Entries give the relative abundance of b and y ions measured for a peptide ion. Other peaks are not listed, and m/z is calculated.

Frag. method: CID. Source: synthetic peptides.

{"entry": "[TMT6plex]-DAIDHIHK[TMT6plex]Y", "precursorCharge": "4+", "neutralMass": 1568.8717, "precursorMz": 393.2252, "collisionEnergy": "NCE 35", "peak_list": [[789.482,2,"y4"],[676.398,4,"y3"],[644.345,8,"b4"],[577.830,2,"y7^2"],[539.339,12,"y2"],[529.318,7,"b3"],[521.288,54,"y6^2"],[516.277,5,"b7^2"],[463.774,100,"y5^2"],[447.748,6,"b6^2"],[416.234,43,"b2"],[409.235,15,"y8^3"],[385.556,4,"y7^3"],[347.861,23,"y6^3"],[345.197,16,"b1"],[344.521,32,"b7^3"],[338.703,11,"y3^2"],[309.518,27,"y5^3"],[270.173,1,"y2^2"],[182.081,8,"y1"]]}

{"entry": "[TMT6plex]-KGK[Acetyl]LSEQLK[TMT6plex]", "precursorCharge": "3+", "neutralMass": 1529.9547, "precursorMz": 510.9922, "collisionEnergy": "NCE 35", "peak_list": [[914.551,5,"b6"],[833.493,8,"y5"],[785.508,7,"b5"],[746.461,7,"y4"],[698.476,12,"b4"],[617.418,34,"y3"],[587.356,8,"y8^2"],[585.392,12,"b3"],[578.350,38,"b8^2"],[558.845,2,"y7^2"],[521.808,20,"b7^2"],[489.360,100,"y2"],[473.792,7,"y6^2"],[457.779,32,"b6^2"],[417.250,8,"y5^2"],[415.287,2,"b2"],[393.258,8,"b5^2"],[376.276,85,"y1"],[373.734,4,"y4^2"],[358.265,4,"b1"],[349.742,11,"b4^2"],[309.213,4,"y3^2"],[293.200,3,"b3^2"],[245.184,1,"y2^2"]]}

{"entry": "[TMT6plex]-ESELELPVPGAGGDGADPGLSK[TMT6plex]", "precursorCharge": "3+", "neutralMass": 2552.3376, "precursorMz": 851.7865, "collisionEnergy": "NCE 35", "peak_list": [[1823.886,6,"b17"],[1427.733,9,"y14"],[1351.731,2,"b11"],[1202.621,6,"y11"],[1145.600,4,"y10"],[1126.619,100,"b8"],[1088.578,6,"y9"],[1054.557,6,"y20^2"],[1027.551,2,"b7"],[990.036,2,"y19^2"],[973.552,6,"y8"],[933.494,4,"y18^2"],[930.498,33,"b6"],[916.530,4,"y7"],[868.973,6,"y17^2"],[817.414,15,"b5"],[812.431,17,"y16^2"],[763.904,4,"y15^2"],[730.466,48,"y5"],[688.371,2,"b4"],[665.844,2,"y13^2"],[637.333,2,"y12^2"],[633.413,6,"y4"],[601.814,6,"y11^2"],[576.392,4,"y3"],[487.279,2,"y8^2"],[463.308,13,"y2"],[458.769,2,"y7^2"],[376.276,9,"y1"],[365.737,9,"y5^2"]]}

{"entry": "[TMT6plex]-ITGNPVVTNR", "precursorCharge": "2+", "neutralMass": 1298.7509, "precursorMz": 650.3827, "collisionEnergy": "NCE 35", "peak_list": [[1125.646,18,"b9"],[1011.604,9,"b8"],[957.511,100,"y9"],[910.556,46,"b7"],[856.464,28,"y8"],[811.488,42,"b6"],[799.442,9,"y7"],[712.419,5,"b5"],[685.399,40,"y6"],[615.366,74,"b4"],[588.346,4,"y5"],[501.323,9,"b3"],[489.278,9,"y4"],[444.302,16,"b2"],[400.225,7,"y7^2"],[390.210,9,"y3"],[343.254,37,"b1"],[289.162,2,"y2"]]}

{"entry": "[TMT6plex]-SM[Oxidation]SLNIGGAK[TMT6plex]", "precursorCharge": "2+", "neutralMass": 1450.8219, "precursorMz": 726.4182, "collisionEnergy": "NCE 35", "peak_list": [[1135.634,5,"y9"],[1076.561,11,"b9"],[1005.524,4,"b8"],[988.599,22,"y8"],[948.502,7,"b7"],[901.567,18,"y7"],[891.481,25,"b6"],[788.483,45,"y6"],[778.397,22,"b5"],[674.440,32,"y5"],[664.354,17,"b4"],[561.356,100,"y4"],[551.270,7,"b3"],[504.334,21,"y3"],[464.238,6,"b2"],[447.313,11,"y2"],[376.276,34,"y1"],[317.202,16,"b1"]]}